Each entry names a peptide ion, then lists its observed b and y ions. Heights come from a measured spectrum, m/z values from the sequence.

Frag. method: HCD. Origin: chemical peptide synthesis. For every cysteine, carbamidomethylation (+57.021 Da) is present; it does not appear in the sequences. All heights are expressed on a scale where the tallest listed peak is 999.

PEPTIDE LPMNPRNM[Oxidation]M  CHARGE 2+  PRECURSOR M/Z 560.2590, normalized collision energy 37
150.058, 309 <y1>
211.144, 270 <b2>
297.094, 42 <y2>
332.649, 22 <y5^2+>
342.185, 41 <b3>
411.137, 30 <y3>
456.228, 58 <b4>
503.717, 288 <y8^2+>
567.238, 47 <y4>
664.291, 999 <y5>
778.333, 853 <y6>
909.374, 735 <y7>
1006.427, 178 <y8>

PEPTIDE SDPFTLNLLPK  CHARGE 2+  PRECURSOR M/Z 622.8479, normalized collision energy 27
147.113, 11 <y1>
203.066, 50 <b2>
244.166, 195 <y2>
300.119, 23 <b3>
357.250, 31 <y3>
399.758, 1 <y7^2+>
447.187, 12 <b4>
470.334, 8 <y4>
473.292, 4 <y8^2+>
521.818, 999 <y9^2+>
548.235, 15 <b5>
579.332, 13 <y10^2+>
584.377, 42 <y5>
661.319, 7 <b6>
697.461, 63 <y6>
775.362, 3 <b7>
798.508, 183 <y7>
888.446, 13 <b8>
945.577, 79 <y8>
1001.530, 14 <b9>
1042.630, 80 <y9>

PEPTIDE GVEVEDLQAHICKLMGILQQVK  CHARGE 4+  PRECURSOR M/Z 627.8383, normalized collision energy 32
147.113, 348 <y1>
157.097, 887 <b2>
286.140, 540 <b3>
374.240, 104 <y3>
502.298, 110 <y4>
546.978, 113 <y14^3+>
589.664, 96 <y15^3+>
596.304, 93 <b11^2+>
615.382, 311 <y5>
659.373, 156 <y11^2+>
665.701, 275 <y17^3+>
708.715, 284 <y18^3+>
715.915, 138 <y12^2+>
728.466, 122 <y6>
741.738, 228 <y19^3+>
784.444, 411 <y13^2+>
785.488, 999 <y7>
819.963, 401 <y14^2+>
883.992, 237 <y15^2+>
916.528, 803 <y8>
940.534, 375 <y16^2+>
998.048, 518 <y17^2+>
1004.024, 105 <b18^2+>
1029.613, 308 <y9>
1062.569, 425 <y18^2+>